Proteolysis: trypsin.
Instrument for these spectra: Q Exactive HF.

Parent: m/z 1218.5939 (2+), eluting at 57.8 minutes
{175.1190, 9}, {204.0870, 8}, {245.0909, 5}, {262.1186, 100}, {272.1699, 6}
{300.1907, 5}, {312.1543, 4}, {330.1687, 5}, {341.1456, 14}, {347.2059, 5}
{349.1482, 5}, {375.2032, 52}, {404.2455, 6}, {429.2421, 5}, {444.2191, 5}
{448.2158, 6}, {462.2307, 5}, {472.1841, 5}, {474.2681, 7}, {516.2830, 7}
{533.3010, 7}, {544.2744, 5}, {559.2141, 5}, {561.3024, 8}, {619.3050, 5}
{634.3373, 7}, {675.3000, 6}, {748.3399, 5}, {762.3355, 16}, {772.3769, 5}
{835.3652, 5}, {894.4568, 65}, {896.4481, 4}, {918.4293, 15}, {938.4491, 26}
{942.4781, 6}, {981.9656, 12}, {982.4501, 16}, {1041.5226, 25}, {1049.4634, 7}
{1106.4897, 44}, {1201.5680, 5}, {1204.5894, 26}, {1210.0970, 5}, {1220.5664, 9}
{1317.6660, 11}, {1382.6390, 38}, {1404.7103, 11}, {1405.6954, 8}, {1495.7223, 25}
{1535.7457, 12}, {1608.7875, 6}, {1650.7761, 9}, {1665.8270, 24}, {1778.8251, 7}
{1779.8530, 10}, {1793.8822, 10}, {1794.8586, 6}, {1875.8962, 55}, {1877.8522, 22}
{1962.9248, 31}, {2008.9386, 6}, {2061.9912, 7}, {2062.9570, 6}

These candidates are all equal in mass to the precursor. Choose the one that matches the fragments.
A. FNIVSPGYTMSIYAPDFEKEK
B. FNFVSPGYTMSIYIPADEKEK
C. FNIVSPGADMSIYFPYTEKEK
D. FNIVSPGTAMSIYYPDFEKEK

It's C: FNIVSPGADMSIYFPYTEKEK.

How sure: almost certain
Ion assignments:
404.25,y3
533.30,y4
634.34,y5
894.46,y7
1041.52,y8
1204.59,y9
1317.67,y10
1404.71,y11
1535.75,y12
1650.78,y13
1778.83,y15
1875.90,y16
938.45,y16^2
1962.92,y17
981.97,y17^2
2061.99,y18
262.12,b2
375.20,b3
474.27,b4
561.30,b5
245.09,b2-NH3
544.27,b5-NH3
347.21,a3
1210.10,prec-NH3^2
300.19,internal-IVS
341.15,internal-PGAD
472.18,internal-PGADM
559.21,internal-PGADMS
619.31,internal-PYTEK